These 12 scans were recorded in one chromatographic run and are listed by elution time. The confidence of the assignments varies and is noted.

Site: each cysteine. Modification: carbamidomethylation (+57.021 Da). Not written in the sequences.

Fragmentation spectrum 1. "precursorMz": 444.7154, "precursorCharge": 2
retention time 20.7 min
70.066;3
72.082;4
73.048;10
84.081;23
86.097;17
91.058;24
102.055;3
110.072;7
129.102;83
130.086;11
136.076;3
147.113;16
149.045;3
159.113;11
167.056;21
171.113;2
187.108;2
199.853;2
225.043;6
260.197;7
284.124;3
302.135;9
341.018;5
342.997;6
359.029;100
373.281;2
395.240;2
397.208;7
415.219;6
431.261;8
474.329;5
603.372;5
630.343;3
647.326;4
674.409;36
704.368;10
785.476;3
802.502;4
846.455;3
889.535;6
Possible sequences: no peptide assigned
Precursor neutral mass: 887.416 Da
Part of the spectrum fits: SKAETLLK (2+, m/z 445.27): 147.113 (y1) | 260.197 (y2) | 373.281 (y3) | 474.329 (y4) | 603.372 (y5) | 630.343 (b6) | 674.409 (y6) | 802.502 (y7)

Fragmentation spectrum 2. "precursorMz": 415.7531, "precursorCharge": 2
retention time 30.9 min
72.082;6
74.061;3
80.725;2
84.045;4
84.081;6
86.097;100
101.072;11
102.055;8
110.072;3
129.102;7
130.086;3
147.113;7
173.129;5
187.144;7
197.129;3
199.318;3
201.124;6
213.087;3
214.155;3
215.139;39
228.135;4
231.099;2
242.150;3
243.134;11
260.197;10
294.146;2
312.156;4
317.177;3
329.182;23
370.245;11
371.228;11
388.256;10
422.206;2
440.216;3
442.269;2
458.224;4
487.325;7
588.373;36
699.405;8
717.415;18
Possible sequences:
#1 LETVQIK (confidence 0.98)
Calculated mass: 829.4909 Da
Precursor mass error: +0.9 ppm
Precursor neutral mass: 829.492 Da
Order taken from the database: none
Peaks accounted for: 147.113 (y1) | 260.197 (y2) | 388.256 (y3) | 487.325 (y4) | 588.373 (y5) | 717.415 (y6) | 243.134 (b2) | 129.102 (y1-18) | 130.086 (y1-17) | 370.245 (y3-18) | 371.228 (y3-17) | 699.405 (y6-18) | 215.139 (a2) | 173.129 (internal-TV-28) | 201.124 (internal-TV) | 213.087 (internal-ET-18) | 214.155 (internal-QI-28) | 228.135 (internal-VQ) | 231.099 (internal-ET) | 242.150 (internal-QI) | 329.182 (internal-TVQ) | 442.269 (internal-TVQI) | 458.224 (internal-ETVQ) | 72.082 (imm. V) | 74.061 (imm. T) | 84.045 (imm. E-18) | 84.081 (imm. K-17) | 86.097 (imm. L/I) | 101.072 (imm. Q) | 102.055 (imm. E)

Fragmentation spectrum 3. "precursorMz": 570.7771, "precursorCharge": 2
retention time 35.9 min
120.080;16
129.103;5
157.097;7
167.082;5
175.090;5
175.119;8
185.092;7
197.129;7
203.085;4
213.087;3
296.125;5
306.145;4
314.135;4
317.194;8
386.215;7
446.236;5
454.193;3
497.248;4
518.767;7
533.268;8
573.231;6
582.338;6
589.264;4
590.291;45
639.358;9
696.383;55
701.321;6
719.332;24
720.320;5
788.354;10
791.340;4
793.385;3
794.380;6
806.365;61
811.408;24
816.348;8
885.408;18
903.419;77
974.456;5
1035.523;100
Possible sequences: no peptide assigned
Precursor neutral mass: 1139.540 Da
Part of the spectrum fits: MATETGFAPSEGSEAAR (3+, m/z 571.26): 175.119 (y1) | 203.085 (b2) | 317.194 (y3) | 446.236 (y4) | 533.268 (y5) | 590.291 (y6) | 719.332 (y7) | 806.365 (y8) | 903.419 (y9) | 974.456 (y10)

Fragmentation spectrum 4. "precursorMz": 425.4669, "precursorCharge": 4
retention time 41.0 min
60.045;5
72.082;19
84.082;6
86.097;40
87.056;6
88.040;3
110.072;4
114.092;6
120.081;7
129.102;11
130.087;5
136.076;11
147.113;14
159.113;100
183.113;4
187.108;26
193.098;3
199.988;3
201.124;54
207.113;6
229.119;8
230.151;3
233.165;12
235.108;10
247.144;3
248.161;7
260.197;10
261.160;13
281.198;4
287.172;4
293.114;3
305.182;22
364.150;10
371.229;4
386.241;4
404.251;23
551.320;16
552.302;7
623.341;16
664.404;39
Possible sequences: none found
Precursor neutral mass: 1697.838 Da

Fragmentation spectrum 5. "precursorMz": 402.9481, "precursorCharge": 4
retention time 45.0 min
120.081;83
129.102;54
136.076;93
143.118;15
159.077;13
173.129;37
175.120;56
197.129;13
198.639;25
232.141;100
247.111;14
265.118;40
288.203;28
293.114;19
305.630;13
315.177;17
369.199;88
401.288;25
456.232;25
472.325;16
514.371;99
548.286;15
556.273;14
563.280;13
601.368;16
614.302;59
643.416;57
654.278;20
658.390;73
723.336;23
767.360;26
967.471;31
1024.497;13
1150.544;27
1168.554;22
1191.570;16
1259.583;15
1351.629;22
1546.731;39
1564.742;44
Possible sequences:
#1 KACDKGLDVLSCDK (confidence 0.50)
Precursor neutral mass: 1607.763 Da
Peaks accounted for: 129.102 (y1-18) | 723.336 (b13-17^2)

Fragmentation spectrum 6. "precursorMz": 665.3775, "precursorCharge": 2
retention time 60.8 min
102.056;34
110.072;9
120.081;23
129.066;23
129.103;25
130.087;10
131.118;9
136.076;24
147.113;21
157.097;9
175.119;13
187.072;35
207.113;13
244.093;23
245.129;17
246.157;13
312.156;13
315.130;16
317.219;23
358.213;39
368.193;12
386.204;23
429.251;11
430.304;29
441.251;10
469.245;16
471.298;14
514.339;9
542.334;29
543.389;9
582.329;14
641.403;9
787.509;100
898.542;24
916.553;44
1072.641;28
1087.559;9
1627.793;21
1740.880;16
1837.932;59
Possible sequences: not identified
Precursor neutral mass: 1328.740 Da

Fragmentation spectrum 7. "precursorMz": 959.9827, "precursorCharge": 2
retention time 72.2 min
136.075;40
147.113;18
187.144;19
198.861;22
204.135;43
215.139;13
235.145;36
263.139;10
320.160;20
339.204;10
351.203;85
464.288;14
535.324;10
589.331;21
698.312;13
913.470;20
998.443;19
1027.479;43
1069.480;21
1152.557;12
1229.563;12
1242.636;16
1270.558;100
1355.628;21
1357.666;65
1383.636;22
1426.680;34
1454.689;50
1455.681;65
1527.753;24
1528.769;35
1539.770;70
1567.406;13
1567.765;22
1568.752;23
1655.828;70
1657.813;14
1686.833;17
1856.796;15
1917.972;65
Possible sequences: none found
Precursor neutral mass: 1917.951 Da

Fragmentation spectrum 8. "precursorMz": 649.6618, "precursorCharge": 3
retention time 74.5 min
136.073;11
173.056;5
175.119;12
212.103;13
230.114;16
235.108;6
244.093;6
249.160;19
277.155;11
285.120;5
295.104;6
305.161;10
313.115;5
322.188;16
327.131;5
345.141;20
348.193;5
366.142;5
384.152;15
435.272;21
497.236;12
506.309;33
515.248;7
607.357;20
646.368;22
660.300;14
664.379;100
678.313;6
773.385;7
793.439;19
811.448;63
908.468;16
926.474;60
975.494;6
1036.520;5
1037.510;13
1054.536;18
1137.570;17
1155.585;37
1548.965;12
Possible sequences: no confident match
Precursor neutral mass: 1945.964 Da
Part of the spectrum fits: GDGTALYITQDFGTAIFR (3+, m/z 649.33): 173.056 (b2) | 175.119 (y1) | 322.188 (y2) | 435.272 (y3) | 506.309 (y4) | 515.248 (b6) | 607.357 (y5) | 664.379 (y6) | 678.313 (b7) | 811.448 (y7) | 926.474 (y8) | 1054.536 (y9) | 1155.585 (y10)

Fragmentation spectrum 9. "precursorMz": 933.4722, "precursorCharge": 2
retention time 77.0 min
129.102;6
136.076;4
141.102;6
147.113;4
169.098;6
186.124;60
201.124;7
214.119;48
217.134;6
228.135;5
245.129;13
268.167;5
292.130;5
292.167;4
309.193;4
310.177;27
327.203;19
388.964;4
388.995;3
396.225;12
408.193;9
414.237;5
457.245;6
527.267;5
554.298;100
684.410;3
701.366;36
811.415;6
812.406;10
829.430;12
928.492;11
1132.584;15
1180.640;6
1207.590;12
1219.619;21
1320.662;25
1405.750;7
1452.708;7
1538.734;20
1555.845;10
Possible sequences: no confident match
Precursor neutral mass: 1864.930 Da
Part of the spectrum fits: NVLSMTSGFVQFPFYK (2+, m/z 932.97): 147.113 (y1) | 214.119 (b2) | 310.177 (y2) | 327.203 (b3) | 414.237 (b4) | 457.245 (y3) | 554.298 (y4) | 701.366 (y5) | 829.430 (y6) | 928.492 (y7) | 1132.584 (y9) | 1219.619 (y10) | 1320.662 (y11) | 1538.734 (y13)

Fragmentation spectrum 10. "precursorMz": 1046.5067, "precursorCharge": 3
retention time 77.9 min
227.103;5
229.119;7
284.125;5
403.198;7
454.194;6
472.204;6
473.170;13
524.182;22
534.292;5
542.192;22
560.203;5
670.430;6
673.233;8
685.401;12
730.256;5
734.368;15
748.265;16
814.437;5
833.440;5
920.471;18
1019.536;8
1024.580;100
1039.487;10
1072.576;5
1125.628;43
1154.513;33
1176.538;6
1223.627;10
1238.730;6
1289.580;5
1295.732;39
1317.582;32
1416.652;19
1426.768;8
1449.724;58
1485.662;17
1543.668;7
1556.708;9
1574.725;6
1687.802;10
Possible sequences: no reliable match
Precursor neutral mass: 3136.498 Da

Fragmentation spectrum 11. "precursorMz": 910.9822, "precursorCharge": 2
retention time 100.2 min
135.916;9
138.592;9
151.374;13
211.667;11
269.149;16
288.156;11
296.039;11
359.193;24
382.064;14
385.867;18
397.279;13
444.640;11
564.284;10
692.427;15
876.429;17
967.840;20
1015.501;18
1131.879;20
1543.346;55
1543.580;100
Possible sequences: none found
Precursor neutral mass: 1819.950 Da

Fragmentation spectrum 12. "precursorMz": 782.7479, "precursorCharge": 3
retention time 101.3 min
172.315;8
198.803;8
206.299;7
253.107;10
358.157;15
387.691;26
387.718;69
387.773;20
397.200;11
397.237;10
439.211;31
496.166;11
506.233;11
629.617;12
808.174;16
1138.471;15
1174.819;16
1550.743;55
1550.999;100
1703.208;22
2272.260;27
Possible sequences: unidentified
Precursor neutral mass: 2345.222 Da

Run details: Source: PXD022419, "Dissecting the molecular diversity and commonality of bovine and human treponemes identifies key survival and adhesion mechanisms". Experimental condition: organism: Treponema phagedenis; material: cell pellet. Enzyme: trypsin. The instrument in this experiment was Q Exactive.